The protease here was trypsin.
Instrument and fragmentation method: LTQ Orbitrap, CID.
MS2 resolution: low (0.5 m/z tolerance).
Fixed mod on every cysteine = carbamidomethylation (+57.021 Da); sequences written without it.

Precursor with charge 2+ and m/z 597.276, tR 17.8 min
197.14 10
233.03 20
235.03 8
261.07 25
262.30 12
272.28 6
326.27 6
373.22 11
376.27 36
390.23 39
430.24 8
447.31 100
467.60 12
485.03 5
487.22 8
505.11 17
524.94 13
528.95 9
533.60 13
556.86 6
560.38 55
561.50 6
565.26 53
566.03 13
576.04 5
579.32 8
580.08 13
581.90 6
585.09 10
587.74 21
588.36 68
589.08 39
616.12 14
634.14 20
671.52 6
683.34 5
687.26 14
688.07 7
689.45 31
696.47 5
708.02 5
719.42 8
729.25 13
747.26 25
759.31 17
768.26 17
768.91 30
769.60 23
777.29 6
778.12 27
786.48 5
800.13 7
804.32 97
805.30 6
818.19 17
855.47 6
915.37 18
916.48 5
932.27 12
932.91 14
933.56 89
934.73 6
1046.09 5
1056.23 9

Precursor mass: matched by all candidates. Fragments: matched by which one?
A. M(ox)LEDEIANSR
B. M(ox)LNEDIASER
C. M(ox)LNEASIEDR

M(ox)LEDEIANSR, labeled A.

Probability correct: 0.99
Peak annotations: 376.27 = y3; 447.31 = y4; 560.38 = y5; 689.45 = y6; 804.32 = y7; 933.56 = y8; 261.07 = b2; 390.23 = b3; 505.11 = b4; 634.14 = b5; 747.26 = b6; 818.19 = b7; 932.27 = b8; 430.24 = y4-NH3; 671.52 = y6-H2O; 786.48 = y7-H2O; 487.22 = b4-H2O; 616.12 = b5-H2O; 729.25 = b6-H2O; 233.03 = a2; 915.37 = b8-NH3 or y8-H2O; 588.36 = prec-H2O(2+); 589.08 = prec-NH3(2+); 561.50 = y5 13C; 805.30 = y7 13C; 934.73 = y8 13C